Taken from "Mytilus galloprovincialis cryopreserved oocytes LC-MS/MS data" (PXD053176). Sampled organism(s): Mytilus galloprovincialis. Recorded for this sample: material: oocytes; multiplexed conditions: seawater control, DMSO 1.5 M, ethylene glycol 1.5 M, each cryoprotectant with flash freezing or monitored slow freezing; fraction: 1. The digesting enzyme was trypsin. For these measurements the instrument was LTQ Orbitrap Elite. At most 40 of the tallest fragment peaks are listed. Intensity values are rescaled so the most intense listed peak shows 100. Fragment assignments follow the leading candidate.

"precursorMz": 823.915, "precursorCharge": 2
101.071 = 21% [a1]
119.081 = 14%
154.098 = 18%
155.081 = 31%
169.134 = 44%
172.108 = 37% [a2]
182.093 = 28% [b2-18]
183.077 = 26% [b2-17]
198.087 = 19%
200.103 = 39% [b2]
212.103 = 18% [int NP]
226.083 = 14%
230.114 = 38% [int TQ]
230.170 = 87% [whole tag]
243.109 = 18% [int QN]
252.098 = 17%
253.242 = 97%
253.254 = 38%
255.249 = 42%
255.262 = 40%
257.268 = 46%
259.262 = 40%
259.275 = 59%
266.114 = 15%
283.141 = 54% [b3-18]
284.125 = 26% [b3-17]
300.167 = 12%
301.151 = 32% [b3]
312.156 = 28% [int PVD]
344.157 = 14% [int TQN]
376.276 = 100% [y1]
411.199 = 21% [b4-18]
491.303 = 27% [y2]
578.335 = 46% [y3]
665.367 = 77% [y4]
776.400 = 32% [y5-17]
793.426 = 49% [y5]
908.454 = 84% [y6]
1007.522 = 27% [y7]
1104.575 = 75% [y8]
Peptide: QATQNPVDQSSDK(+229.16)
Conf.: 0.99
Modifications: a TMT 6/10/11-plex tag on K13 | Chemical formula: C64[13C]4H112N19[15N]O27 | Calculated mass: 1645.8110 Da | Backbone bonds with an ion: 10 of 12 | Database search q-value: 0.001 | Source protein: Vitellogenin (MGAL_10B083961, A0A8B6F3S5) | Precursor neutral mass: 1645.815 Da | Residues the ladder does not order: Q1-A2, Q4-N5